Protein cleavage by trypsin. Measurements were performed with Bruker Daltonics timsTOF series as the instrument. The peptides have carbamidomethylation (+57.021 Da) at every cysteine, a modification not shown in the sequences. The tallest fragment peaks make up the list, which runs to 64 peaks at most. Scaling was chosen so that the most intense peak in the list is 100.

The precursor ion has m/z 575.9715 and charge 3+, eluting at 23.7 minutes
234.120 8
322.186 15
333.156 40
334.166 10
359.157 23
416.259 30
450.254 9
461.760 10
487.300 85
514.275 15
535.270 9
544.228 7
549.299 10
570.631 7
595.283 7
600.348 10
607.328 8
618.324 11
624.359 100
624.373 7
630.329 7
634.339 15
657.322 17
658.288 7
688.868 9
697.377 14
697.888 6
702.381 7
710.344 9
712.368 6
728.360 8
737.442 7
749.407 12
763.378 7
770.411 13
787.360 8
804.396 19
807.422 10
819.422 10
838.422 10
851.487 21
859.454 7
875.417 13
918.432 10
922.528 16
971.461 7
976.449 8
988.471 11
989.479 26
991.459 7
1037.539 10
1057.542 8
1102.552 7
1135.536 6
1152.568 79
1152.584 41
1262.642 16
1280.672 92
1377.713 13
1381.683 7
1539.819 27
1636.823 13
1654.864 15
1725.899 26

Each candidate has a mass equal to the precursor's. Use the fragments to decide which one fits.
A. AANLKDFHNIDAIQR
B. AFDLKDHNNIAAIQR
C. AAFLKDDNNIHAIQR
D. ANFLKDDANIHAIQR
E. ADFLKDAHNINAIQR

D, ANFLKDDANIHAIQR. In terms of matched b and y ions, the counts are 4 for A, 5 for B, 10 for C, 18 for D and 6 for E.

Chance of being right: 99%
Peak assignments:
416.259  y3
487.300  y4
624.359  y5
737.442  y6
851.487  y7
922.528  y8
461.760  y8++
1037.539  y9
1152.568  y10
1280.672  y11
697.377  y12++
514.275  y13+++
1654.864  y14
333.156  b3
804.396  b7
875.417  b8
989.479  b9
1102.552  b10
712.368  b13++
607.328  y5-NH3
1135.536  y10-NH3
1262.642  y11-H2O
688.868  y12-NH3++
1636.823  y14-H2O
819.422  y14-NH3++
787.360  b7-NH3
971.461  b9-H2O
1725.899  parent
322.186  IHA internal
359.157  KDD internal